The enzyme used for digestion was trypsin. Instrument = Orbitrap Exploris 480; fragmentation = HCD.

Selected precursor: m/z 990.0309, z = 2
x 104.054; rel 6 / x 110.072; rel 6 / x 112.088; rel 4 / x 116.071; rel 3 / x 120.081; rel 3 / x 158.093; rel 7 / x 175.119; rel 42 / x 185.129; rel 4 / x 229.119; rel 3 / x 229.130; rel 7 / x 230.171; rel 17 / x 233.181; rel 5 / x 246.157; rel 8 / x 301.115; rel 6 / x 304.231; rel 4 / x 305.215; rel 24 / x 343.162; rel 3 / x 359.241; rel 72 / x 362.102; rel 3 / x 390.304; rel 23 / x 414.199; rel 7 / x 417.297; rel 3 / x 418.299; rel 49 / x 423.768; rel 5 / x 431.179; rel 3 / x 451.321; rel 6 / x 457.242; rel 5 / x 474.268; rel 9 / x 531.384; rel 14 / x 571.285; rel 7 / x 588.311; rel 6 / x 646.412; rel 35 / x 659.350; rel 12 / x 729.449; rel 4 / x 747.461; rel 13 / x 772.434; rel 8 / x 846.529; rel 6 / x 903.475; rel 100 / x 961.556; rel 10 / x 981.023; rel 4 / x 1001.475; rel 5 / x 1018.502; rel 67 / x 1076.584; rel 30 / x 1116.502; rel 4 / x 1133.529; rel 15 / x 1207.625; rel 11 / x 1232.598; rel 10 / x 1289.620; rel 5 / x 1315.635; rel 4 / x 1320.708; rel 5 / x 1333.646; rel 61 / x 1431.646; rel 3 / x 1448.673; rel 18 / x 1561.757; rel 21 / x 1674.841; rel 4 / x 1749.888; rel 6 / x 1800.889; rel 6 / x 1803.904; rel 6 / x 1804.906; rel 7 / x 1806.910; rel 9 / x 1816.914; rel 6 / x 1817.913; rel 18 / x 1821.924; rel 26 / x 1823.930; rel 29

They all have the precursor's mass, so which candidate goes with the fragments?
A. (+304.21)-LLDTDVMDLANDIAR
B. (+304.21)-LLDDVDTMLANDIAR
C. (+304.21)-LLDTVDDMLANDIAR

Option: C; peptide: (+304.21)-LLDTVDDMLANDIAR. b and y ions matched to peaks: 20 for A, 18 for B and 23 for C.

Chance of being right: 99%
Assignments: 104.05 -> Imm-M | 112.09 -> Imm-R-NH3 | 158.09 -> y1-NH3 | 175.12 -> y1 | 185.13 -> internal LA | 229.12 -> internal LD | 229.13 -> y2-NH3 | 246.16 -> y2 | 301.12 -> internal AND | 305.22 -> whole tag | 343.16 -> internal NDI | 359.24 -> y3 | 362.10 -> internal DDM | 390.30 -> a1 | 414.20 -> internal LAND | 418.30 -> b1 | 431.18 -> internal DTVD | 457.24 -> y4-NH3 | 474.27 -> y4 | 531.38 -> b2 | 571.29 -> y5-NH3 | 588.31 -> y5 | 646.41 -> b3 | 659.35 -> y6 | 729.45 -> b4-H2O | 747.46 -> b4 | 772.43 -> y7 | 846.53 -> b5 | 903.48 -> y8 | 961.56 -> b6 | 981.02 -> parent-H2O^2 | 1001.48 -> y9-NH3 | 1018.50 -> y9 | 1076.58 -> b7 | 1116.50 -> y10-NH3 | 1133.53 -> y10 | 1207.63 -> b8 | 1232.60 -> y11 | 1315.64 -> y12-H2O | 1320.71 -> b9 | 1333.65 -> y12 | 1431.65 -> y13-NH3 | 1448.67 -> y13 | 1561.76 -> y14